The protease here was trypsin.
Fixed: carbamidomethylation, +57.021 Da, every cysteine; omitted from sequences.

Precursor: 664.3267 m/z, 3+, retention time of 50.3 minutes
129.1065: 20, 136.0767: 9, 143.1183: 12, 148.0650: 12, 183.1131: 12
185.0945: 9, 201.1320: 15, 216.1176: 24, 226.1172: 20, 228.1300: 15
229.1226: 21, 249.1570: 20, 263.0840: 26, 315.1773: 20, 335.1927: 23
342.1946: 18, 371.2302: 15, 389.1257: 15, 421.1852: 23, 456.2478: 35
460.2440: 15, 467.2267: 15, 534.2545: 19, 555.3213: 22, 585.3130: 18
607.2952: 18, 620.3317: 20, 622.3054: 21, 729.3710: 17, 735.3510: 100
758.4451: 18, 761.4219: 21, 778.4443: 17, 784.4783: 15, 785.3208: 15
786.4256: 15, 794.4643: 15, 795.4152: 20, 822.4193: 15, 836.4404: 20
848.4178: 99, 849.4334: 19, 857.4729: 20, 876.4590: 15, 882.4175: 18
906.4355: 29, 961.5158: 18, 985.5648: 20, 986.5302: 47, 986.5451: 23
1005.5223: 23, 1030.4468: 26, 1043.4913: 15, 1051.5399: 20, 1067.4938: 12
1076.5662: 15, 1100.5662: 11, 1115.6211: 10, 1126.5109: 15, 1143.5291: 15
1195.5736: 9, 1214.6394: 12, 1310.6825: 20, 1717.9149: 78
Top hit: VELNVSCNNLLDADVTSK
Confidence in the match: 99%
PTMs: only the fixed ones
Peak labels:
129.1065: 20 [unknown], 136.0767: 9 [unknown], 143.1183: 12 [unknown], 148.0650: 12 [unknown], 183.1131: 12 [unknown]
185.0945: 9 [unknown], 201.1320: 15 [unknown], 216.1176: 24 [unknown], 226.1172: 20 [unknown], 228.1300: 15 [unknown]
229.1226: 21 [b2+], 249.1570: 20 [unknown], 263.0840: 26 [unknown], 315.1773: 20 [unknown], 335.1927: 23 [y3+]
342.1946: 18 [b3+], 371.2302: 15 [unknown], 389.1257: 15 [internal CNN], 421.1852: 23 [unknown], 456.2478: 35 [b4+]
460.2440: 15 [unknown], 467.2267: 15 [unknown], 534.2545: 19 [unknown], 555.3213: 22 [b5+], 585.3130: 18 [unknown]
607.2952: 18 [unknown], 620.3317: 20 [y6+], 622.3054: 21 [unknown], 729.3710: 17 [unknown], 735.3510: 100 [y7+]
758.4451: 18 [unknown], 761.4219: 21 [unknown], 778.4443: 17 [unknown], 784.4783: 15 [unknown], 785.3208: 15 [b7-NH3+]
786.4256: 15 [unknown], 794.4643: 15 [unknown], 795.4152: 20 [unknown], 822.4193: 15 [unknown], 836.4404: 20 [unknown]
848.4178: 99 [y8+], 849.4334: 19 [y8+ M+1], 857.4729: 20 [unknown], 876.4590: 15 [unknown], 882.4175: 18 [unknown]
906.4355: 29 [unknown], 961.5158: 18 [y9+], 985.5648: 20 [unknown], 986.5302: 47 [unknown], 986.5451: 23 [unknown]
1005.5223: 23 [unknown], 1030.4468: 26 [b9+], 1043.4913: 15 [unknown], 1051.5399: 20 [unknown], 1067.4938: 12 [unknown]
1076.5662: 15 [unknown], 1100.5662: 11 [unknown], 1115.6211: 10 [unknown], 1126.5109: 15 [b10-NH3+], 1143.5291: 15 [b10+]
1195.5736: 9 [unknown], 1214.6394: 12 [unknown], 1310.6825: 20 [unknown], 1717.9149: 78 [unknown]